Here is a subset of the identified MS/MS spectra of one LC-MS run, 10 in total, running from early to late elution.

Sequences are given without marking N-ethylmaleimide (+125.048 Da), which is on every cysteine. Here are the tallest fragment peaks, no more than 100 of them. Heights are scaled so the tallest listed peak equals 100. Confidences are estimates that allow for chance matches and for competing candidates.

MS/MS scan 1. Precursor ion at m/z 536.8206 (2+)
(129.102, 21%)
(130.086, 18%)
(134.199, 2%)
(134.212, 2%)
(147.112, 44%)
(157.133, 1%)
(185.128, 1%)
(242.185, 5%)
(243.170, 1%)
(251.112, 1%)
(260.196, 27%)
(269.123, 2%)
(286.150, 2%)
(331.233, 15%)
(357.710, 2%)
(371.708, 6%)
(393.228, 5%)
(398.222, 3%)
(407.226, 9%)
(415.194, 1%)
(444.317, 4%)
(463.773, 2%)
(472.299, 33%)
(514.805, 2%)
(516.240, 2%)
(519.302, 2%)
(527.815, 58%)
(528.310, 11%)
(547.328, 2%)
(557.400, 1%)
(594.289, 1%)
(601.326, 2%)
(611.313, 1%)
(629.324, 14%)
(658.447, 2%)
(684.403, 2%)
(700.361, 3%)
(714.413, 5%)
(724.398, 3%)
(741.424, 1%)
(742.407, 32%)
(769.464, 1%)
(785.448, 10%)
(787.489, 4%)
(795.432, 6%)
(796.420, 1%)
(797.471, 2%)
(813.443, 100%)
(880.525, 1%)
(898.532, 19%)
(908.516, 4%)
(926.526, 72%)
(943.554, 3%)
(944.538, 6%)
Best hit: ERETLLALK - 0.99
Modified residues: none
Molecular formula: C47H85N13O15
Explained intensity: 94%
Observed mass: 1071.627 Da
What each peak is:
mz,ion
813.443,b7
926.526,b8
527.815,precursor-H2O²⁺
147.112,y1
472.299,y8²⁺
742.407,b6
260.196,y2
129.102,y1-H2O
898.532,a8
130.086,y1-NH3
331.233,y3
629.324,b5
528.310,precursor-NH3²⁺
785.448,a7
407.226,b7²⁺
795.432,b7-H2O
371.708,b6²⁺
714.413,a6
242.185,y2-H2O
787.489,y7
444.317,y4
908.516,b8-H2O
398.222,b7-H2O²⁺
724.398,b6-H2O
658.447,y6
269.123,b2-NH3
463.773,b8²⁺
286.150,b2
601.326,a5
516.240,b4
796.420,b7-NH3
157.133,internal LA-CO
557.400,y5
415.194,b3
611.313,b5-H2O
243.170,y2-NH3
185.128,internal LA

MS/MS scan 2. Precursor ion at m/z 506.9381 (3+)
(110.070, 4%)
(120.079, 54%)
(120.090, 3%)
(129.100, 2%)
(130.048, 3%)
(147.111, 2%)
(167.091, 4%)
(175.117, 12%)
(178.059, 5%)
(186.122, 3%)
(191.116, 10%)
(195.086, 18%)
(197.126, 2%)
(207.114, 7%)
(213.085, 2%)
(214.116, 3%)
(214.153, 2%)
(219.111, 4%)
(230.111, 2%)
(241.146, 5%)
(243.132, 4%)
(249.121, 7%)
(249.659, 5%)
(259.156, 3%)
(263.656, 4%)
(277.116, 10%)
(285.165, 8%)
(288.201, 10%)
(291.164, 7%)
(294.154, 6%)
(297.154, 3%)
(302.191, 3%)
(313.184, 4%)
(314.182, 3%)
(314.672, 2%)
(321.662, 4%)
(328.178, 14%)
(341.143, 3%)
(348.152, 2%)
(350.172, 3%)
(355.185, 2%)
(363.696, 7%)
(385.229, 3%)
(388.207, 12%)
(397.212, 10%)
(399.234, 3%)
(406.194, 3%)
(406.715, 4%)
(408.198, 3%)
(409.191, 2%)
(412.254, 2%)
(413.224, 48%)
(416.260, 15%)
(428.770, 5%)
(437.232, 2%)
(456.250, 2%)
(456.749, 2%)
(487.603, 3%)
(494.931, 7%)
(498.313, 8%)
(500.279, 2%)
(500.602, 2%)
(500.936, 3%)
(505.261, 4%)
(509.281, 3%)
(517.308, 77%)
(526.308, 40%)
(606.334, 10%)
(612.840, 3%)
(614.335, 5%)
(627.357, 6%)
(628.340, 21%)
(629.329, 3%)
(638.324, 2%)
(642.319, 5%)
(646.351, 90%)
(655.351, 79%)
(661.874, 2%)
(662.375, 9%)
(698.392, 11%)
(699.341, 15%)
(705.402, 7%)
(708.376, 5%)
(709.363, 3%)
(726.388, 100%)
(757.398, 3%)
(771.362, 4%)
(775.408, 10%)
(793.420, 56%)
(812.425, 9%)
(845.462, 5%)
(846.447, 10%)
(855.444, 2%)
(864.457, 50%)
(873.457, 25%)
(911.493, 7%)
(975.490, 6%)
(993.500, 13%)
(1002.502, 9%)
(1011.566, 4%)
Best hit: RQQLEAFETQLR - 0.99
Modified residues: none
Molecular formula: C65H107N21O21
Explained intensity: 80%
Observed mass: 1517.792 Da
What each peak is:
mz,ion
726.388,b6
646.351,y5
655.351,b5
517.308,y4
793.420,y6
120.079,immonium F
864.457,y7
413.224,b3
526.308,b4
873.457,b7
628.340,y5-H2O
416.260,y3
328.178,b5²⁺
993.500,y8
388.207,y6-H2O²⁺
175.117,y1
698.392,a6
775.408,y6-H2O
288.201,y2
846.447,y7-H2O
277.116,internal FE
397.212,y6²⁺
191.116,internal AF-CO
1002.502,b8
285.165,b2
498.313,a4
363.696,b6²⁺
249.121,internal FE-CO
207.114,b3²⁺
627.357,a5
975.490,y8-H2O
845.462,a7
708.376,b6-H2O
219.111,internal AF
263.656,b4²⁺
243.132,internal LE
509.281,b4-NH3
399.234,y3-NH3
709.363,b6-NH3
385.229,a3
259.156,y4²⁺
500.936,precursor-H2O³⁺
629.329,y5-NH3
855.444,b7-H2O
638.324,b5-NH3
500.279,y4-NH3
437.232,b7²⁺
230.111,internal TQ
355.185,b6-NH3²⁺
348.152,internal EAF
314.672,y5-H2O²⁺
Probable co-eluting peptide: GHVNVVVIGHVDSGK/3 at m/z 506.28, with y1 147.111, b2 195.086, y3 291.164, b3 294.154, y4 406.194, b4 408.198, y5 505.261, b6 606.334, y6 642.319, y7 699.341, b7 705.402, y8 812.425, y9 911.493

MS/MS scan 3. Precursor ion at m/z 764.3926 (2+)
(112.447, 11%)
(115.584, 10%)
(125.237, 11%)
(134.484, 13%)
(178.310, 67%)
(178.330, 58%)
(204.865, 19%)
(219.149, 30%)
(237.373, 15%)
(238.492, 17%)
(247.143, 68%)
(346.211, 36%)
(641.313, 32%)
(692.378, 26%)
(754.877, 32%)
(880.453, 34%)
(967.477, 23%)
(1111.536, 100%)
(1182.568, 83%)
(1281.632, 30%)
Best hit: VFVAGSSTSGSPYLR - 0.90
Modified residues: none
Molecular formula: C68H106N18O22
Explained intensity: 65%
Protein match: Cortical protein marker for cell polarity-domain containing protein (FGENESH: predicted gene_3.445, A0A0K3CB65)
Observed mass: 1526.771 Da
What each peak is:
mz,ion
1111.536,y11
1182.568,y12
247.143,b2
346.211,b3
880.453,y8
641.313,y13²⁺
219.149,a2
1281.632,y13
692.378,y6
967.477,y9

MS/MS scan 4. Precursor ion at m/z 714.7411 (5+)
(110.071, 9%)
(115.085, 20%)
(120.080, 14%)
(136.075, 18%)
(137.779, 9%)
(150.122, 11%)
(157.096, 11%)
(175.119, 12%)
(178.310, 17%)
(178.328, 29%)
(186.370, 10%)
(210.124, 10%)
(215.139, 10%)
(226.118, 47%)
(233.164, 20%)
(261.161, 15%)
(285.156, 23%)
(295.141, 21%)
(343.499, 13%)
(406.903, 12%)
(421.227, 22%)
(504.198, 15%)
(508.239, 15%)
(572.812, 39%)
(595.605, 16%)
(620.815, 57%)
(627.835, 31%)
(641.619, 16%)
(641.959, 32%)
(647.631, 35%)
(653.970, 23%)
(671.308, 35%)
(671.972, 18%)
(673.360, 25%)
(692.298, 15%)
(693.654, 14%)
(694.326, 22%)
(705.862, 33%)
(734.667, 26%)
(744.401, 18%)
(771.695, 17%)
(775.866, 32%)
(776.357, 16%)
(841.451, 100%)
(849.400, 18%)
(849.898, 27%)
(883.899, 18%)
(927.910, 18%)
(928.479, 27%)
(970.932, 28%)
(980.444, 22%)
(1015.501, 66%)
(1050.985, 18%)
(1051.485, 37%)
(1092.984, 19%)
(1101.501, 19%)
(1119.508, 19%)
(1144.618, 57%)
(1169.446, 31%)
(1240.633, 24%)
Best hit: RLDCTSALHHQYFSSSAATQPQSSPAQEQLR - 0.90
Modified residues: only the fixed ones
Molecular formula: C151H233N47O52S
Explained intensity: 51%
Protein match: cyclin-dependent kinase (FGENESH: predicted gene_8.398, A0A0K3CJ54)
Observed mass: 3568.669 Da
What each peak is:
mz,ion
841.451,y7
1015.501,y9
620.815,y11²⁺
226.118,internal QP
1051.485,b18²⁺ M+1
775.866,b12²⁺
970.932,b16-H2O²⁺
849.898,b13²⁺ M+1
928.479,y8
734.667,b19³⁺
673.360,y5
1240.633,y11
421.227,y7²⁺
694.326,b11²⁺
1101.501,b19²⁺
1092.984,b19-NH3²⁺
744.401,y6
136.075,immonium Y
927.910,b15-NH3²⁺
1050.985,b18²⁺
849.400,b13²⁺
883.899,b14-H2O²⁺
595.605,b14³⁺
120.080,immonium F
175.119,y1
110.071,immonium H

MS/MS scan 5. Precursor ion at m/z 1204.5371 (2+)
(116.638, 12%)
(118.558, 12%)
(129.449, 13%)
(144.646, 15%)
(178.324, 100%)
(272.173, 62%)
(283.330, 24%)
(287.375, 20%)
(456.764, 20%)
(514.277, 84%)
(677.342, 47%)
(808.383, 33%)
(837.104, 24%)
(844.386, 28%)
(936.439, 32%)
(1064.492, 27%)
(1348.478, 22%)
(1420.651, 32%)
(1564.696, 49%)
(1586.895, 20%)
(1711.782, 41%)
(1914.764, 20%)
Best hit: [-17.0265]-QALESGQFGSGGNQQQMYGGQPR - 0.90
Modified residues: cyclisation to pyroglutamate on the N-terminus
Molecular formula: C100H150N32O36S
Explained intensity: 59%
Observed mass: 2407.060 Da
What each peak is:
mz,ion
514.277,y5
272.173,y2
1564.696,y15
677.342,y6
1711.782,y16
808.383,y7
1420.651,y13
936.439,y8
844.386,b8
1064.492,y9

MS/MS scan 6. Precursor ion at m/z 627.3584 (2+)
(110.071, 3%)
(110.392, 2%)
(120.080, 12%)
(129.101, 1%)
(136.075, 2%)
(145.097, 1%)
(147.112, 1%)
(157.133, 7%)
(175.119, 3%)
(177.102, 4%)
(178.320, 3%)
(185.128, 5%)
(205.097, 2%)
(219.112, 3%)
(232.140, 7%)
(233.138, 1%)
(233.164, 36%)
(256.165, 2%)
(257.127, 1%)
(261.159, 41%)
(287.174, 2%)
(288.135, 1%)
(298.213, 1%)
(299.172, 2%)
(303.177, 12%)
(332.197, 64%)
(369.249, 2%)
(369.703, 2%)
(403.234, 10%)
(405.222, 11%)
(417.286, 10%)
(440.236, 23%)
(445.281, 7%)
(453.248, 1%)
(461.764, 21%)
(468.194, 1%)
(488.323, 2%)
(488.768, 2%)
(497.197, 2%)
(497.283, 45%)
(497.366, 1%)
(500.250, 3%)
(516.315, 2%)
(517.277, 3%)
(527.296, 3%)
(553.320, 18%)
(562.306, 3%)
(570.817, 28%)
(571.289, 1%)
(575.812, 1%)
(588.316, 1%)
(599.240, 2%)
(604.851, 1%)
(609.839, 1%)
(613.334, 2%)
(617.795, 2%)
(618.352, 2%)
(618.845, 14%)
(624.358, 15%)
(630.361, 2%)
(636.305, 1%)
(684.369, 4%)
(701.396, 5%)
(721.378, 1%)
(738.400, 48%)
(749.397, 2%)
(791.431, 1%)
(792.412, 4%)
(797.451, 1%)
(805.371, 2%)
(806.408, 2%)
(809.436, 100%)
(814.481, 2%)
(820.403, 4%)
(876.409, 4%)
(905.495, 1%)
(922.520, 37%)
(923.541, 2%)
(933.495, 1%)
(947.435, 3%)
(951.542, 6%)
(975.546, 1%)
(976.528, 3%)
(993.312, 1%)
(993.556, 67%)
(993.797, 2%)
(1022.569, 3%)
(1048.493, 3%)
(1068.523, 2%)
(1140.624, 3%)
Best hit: LFAIANALHAGR - 0.99
Modified residues: none
Molecular formula: C57H92N18O14
Explained intensity: 90%
Observed mass: 1252.702 Da
What each peak is:
mz,ion
809.436,y8
993.556,y10
332.197,b3
738.400,y7
497.283,y10²⁺
261.159,b2
922.520,y9
233.164,a2
570.817,y11²⁺
440.236,y4
461.764,y9²⁺
553.320,y5
624.358,y6
618.845,precursor-NH3²⁺
120.080,immonium F
303.177,y3
405.222,y8²⁺
417.286,a4
403.234,internal FAIA
232.140,y2
445.281,b4
157.133,internal AI-CO
951.542,b9
701.396,b7
185.128,internal AI
684.369,b7-NH3
792.412,y8-NH3
1140.624,y11
1022.569,b10
175.119,y1
219.112,internal FA
562.306,y11-NH3²⁺
110.071,immonium H
976.528,y10-NH3
618.352,precursor-H2O²⁺
516.315,b5
814.481,b8
630.361,b6
256.165,internal AIA
613.334,b6-NH3
369.703,y7²⁺
923.541,a9
488.768,y10-NH3²⁺
488.323,a5
299.172,internal IAN
721.378,y7-NH3
905.495,y9-NH3
453.248,y9-NH3²⁺
797.451,b8-NH3
257.127,internal ANA

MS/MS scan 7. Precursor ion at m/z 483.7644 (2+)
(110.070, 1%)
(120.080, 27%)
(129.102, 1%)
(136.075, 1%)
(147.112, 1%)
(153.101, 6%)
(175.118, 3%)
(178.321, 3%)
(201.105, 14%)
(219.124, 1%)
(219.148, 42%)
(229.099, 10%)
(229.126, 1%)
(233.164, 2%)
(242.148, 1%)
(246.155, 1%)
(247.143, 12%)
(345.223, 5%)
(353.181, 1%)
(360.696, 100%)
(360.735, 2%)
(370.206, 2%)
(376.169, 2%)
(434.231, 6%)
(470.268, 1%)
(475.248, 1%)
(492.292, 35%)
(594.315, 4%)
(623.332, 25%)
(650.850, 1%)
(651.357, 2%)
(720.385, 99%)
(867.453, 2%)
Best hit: VFPMFVAR - 0.99
Modified residues: none
Molecular formula: C47H71N11O9S
Explained intensity: 93%
Observed mass: 965.514 Da
What each peak is:
mz,ion
360.696,y6²⁺
720.385,y6
219.148,a2
492.292,y4
120.080,immonium F
623.332,y5
201.105,internal PM-CO
247.143,b2
229.099,internal PM
434.231,y7²⁺
345.223,y3
175.118,y1
376.169,internal FPM
867.453,y7
246.155,y2
475.248,precursor-NH3²⁺
229.126,y2-NH3

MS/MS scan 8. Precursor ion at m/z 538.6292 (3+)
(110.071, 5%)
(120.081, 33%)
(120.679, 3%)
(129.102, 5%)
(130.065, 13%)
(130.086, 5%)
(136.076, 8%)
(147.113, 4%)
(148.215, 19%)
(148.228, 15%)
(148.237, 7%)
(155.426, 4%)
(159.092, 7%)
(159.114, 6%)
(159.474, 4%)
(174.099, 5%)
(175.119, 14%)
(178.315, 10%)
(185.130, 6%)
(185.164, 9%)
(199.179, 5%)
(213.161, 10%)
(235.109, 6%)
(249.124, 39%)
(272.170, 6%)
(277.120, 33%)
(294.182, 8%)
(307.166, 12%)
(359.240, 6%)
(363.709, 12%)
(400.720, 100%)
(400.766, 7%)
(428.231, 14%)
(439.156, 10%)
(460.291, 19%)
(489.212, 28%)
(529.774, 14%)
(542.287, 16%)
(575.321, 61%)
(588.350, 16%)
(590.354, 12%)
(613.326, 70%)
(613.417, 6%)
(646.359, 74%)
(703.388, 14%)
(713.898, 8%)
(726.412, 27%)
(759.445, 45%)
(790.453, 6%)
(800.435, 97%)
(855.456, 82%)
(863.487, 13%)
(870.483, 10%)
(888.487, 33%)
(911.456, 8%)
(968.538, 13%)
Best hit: RWAQALELADTALR - 0.99
Modified residues: none
Molecular formula: C71H116N22O21
Explained intensity: 47%
Observed mass: 1612.866 Da
What each peak is:
mz,ion
855.456,b7
646.359,y6
613.326,b5
575.321,y5
759.445,y7
888.487,y8
726.412,b6
460.291,y4
542.287,b4
175.119,y1
428.231,b7²⁺
968.538,b8
307.166,b5²⁺
363.709,b6²⁺
870.483,y8-H2O
159.092,immonium W
185.130,internal AL
359.240,y3

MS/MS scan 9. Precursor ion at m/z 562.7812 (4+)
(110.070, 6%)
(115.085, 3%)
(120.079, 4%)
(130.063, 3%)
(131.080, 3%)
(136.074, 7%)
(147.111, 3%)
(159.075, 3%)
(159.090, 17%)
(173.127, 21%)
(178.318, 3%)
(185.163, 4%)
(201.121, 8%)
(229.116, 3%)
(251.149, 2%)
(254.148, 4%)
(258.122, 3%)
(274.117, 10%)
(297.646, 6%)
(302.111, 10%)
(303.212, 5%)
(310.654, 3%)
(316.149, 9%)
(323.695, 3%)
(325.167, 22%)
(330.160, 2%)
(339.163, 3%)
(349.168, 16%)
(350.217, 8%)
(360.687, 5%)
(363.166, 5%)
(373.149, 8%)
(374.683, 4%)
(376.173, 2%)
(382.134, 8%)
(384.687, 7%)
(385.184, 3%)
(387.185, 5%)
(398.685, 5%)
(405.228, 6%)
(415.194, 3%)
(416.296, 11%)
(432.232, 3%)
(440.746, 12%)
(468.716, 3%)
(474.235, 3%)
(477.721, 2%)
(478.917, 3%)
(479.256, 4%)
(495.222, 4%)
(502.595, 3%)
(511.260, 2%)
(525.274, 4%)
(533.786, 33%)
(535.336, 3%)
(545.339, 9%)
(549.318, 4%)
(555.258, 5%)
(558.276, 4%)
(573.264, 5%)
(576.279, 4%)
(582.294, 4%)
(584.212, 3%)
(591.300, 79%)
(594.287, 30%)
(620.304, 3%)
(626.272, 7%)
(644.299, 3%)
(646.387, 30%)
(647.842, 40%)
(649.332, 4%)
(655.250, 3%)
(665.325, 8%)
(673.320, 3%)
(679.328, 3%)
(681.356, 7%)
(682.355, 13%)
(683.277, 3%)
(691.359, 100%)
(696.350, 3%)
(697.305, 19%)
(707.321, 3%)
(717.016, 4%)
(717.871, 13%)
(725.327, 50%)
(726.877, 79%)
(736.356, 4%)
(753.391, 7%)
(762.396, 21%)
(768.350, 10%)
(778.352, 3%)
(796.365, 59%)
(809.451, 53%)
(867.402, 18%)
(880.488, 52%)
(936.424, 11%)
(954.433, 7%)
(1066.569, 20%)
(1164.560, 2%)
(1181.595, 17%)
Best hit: VLHEDMAASLDWAYTEIRK - 0.99
Modified residues: none
Molecular formula: C100H154N26O31S
Explained intensity: 84%
Observed mass: 2247.096 Da
What each peak is:
mz,ion
691.359,y11²⁺
591.300,y9²⁺
726.877,y12²⁺
796.365,b7
809.451,y6
880.488,y7
725.327,b6
647.842,y10²⁺
533.786,y8²⁺
646.387,y5
594.287,b5
173.127,internal SL-CO
762.396,y13²⁺
1066.569,y8
867.402,b8
159.090,immonium W
1181.595,y9
717.871,y12-H2O²⁺
682.355,y11-H2O²⁺
440.746,y7²⁺
416.296,y3
936.424,b9-H2O
302.111,internal DW
274.117,internal DW-CO
545.339,y4
316.149,internal SLD
382.134,internal HED
350.217,b3
201.121,internal SL
373.149,internal DWA
753.391,y13-H2O²⁺
954.433,b9
136.074,immonium Y
405.228,y6²⁺
297.646,b5²⁺
110.070,immonium H
387.185,internal ASLD
303.212,y2
398.685,b7²⁺
363.166,b6²⁺
495.222,internal LHED
717.016,y18³⁺
576.279,b5-H2O
525.274,y8-NH3²⁺
479.256,b4
558.276,precursor-H2O⁴⁺
185.163,a2
582.294,y9-H2O²⁺
159.075,internal AS
707.321,b6-H2O
229.116,internal LD
258.122,internal WA
778.352,b7-H2O
415.194,internal LDW
147.111,y1
323.695,y5²⁺
131.080,internal AS-CO
468.716,b9-H2O²⁺
679.328,y17³⁺
432.232,y10³⁺
1164.560,y9-NH3
251.149,internal LH
477.721,b9²⁺

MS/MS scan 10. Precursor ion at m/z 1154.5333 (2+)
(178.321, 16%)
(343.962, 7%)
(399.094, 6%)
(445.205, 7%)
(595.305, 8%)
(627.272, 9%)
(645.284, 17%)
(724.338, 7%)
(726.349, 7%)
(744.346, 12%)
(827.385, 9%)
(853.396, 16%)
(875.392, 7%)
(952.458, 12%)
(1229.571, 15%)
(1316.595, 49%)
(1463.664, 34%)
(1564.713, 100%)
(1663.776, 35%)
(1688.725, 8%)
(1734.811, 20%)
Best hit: AEGSTQAVTFSNYVEEDSVFK - 0.99
Modified residues: none
Molecular formula: C101H150N24O38
Explained intensity: 84%
Observed mass: 2307.052 Da
What each peak is:
mz,ion
1564.713,y13
1316.595,y11
1663.776,y14
1463.664,y12
1734.811,y15
645.284,b7
853.396,y7
1229.571,y10
952.458,y8
744.346,b8
827.385,b9-H2O
627.272,b7-H2O
595.305,y5

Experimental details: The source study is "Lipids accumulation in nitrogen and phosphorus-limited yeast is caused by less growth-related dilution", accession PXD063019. Species in the dataset: Yarrowia lipolytica and Rhodotorula toruloides. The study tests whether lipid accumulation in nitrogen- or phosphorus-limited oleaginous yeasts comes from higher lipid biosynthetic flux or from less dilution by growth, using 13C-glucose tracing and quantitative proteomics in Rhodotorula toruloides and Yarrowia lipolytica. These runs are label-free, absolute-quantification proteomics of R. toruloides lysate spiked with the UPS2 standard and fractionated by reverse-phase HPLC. Conditions of this sample: strain: IFO0880; material: cells; method: label-free data-dependent acquisition, Orbitrap Fusion Lumos. Proteins were digested with trypsin. The technique used to fragment the peptides was HCD.